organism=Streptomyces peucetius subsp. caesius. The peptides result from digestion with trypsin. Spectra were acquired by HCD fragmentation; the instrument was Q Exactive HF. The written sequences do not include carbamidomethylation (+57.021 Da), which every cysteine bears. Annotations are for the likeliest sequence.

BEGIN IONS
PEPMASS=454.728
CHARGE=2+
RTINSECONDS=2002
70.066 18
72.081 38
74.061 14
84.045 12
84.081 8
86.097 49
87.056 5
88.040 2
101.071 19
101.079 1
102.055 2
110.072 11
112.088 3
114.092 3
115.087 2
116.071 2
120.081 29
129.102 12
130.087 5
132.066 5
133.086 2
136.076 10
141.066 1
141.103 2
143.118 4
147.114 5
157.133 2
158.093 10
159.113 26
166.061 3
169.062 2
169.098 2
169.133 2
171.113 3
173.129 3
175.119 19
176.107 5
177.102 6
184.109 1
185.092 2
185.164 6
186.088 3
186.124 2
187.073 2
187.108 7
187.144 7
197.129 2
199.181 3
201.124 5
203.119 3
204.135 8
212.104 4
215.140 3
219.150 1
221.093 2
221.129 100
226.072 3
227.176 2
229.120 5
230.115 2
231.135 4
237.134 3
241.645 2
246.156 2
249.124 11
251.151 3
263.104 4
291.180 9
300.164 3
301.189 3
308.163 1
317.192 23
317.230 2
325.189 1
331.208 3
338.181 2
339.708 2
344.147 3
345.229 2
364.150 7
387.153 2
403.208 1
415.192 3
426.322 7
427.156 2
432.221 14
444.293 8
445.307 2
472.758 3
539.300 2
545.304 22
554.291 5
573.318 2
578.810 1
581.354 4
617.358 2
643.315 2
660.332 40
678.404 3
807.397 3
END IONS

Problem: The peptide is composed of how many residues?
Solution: The peptide is 8 residues long.

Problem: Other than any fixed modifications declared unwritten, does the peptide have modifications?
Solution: None to report.

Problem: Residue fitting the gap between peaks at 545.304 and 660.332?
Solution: The two peaks differ by 115.028; this matches aspartate (D), residue mass 115.027.

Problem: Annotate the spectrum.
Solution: a1 at 74.061 | L/I immonium at 86.097 | D immonium at 88.040 | R-NH3 immonium at 112.088 | F immonium at 120.081 | y1-NH3 at 158.093 | y1 at 175.119 | internal-DA at 187.073 | internal-DI-CO at 201.124 | a2 at 221.129 | internal-DI at 229.120 | y2 at 246.156 | b2 at 249.124 | internal-FD at 263.104 | y3-NH3 at 300.164 | y3 at 317.192 | internal-DID at 344.147 | b3 at 364.150 | y4-NH3 at 415.192 | y4 at 432.221 | y5 at 545.304 | y6 at 660.332 | y7 at 807.397

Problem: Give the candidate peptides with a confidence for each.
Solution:
1) TFDIDAAR, firm, 99%

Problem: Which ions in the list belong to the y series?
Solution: y1, y2, y3, y4, y5, y6 and y7.

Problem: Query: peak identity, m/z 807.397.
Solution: The ion y7 accounts for m/z 807.397: the last 7 residues (FDIDAAR), charge 1+.

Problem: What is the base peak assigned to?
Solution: For m/z 221.129, the assignment is a2: the first 2 residues (TF), charge 1+, minus CO.